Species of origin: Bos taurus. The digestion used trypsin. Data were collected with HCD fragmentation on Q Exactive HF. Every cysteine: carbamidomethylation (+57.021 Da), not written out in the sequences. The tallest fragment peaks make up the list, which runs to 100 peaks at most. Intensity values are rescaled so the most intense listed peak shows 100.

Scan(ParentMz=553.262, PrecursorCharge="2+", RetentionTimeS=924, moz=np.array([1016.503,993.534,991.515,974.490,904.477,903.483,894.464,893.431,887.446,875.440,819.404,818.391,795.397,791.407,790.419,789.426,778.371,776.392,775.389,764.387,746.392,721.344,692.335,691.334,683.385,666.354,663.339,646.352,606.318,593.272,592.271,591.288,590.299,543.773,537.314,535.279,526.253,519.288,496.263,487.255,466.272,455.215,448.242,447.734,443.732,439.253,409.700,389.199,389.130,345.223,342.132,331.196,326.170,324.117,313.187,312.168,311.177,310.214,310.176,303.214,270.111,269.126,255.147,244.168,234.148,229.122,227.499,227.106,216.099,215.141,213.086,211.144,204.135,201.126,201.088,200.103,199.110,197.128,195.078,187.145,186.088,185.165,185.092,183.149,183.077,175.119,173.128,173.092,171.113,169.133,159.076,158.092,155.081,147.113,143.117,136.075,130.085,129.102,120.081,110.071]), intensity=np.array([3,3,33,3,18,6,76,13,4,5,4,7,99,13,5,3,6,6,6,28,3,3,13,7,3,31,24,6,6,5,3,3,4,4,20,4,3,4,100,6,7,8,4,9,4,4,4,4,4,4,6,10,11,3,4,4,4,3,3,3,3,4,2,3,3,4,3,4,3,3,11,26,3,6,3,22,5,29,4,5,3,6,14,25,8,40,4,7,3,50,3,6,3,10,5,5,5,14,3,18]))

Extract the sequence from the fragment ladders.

A precursor at m/z 553.262 with charge 2+ means a neutral mass of 1104.509 Da.

For the y series, read from the C-terminus and start from water plus a proton (19.018):
y1 175.119: +156.101 = R
y3 345.223: +170.104 = a gap (could be A + V, or G + L/I, in either order)
y5 519.288: +174.065 = a mass that would fit S + S
y6 606.318: +87.030 = S
y7 663.339: +57.021 = G
y8 764.387: +101.048 = T
y9 893.431: +129.044 = E
The last y ion falls 212.09 short of MH+, which corresponds to a gap (could be D + P, in either order)

Reading from the N-terminal end, the b series starts at a proton (1.007):
b2 213.086: +212.079 = a gap (could be D + P, in either order)
b3 342.132: +129.046 = E

Together the steps give [212.079 Da]ETGS[174.065 Da][170.104 Da]R, with each open stretch written as its mass.

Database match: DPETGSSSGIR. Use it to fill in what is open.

212.079: DP, 212.080 by calculation
174.065: SS, 174.064 by calculation
170.104: GI, 170.106 by calculation
Total: 1104.505 Da calculated, 1104.509 Da from the precursor.

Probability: 0.99
Peaks accounted for:
y1+: 175.119
y3+: 345.223
y5+: 519.288
y6+: 606.318
y7+: 663.339
y8+: 764.387
y9+: 893.431
b2+: 213.086
b3+: 342.132
y1-NH3+: 158.092
b2-H2O+: 195.078
b3-H2O+: 324.117
a2+: 185.092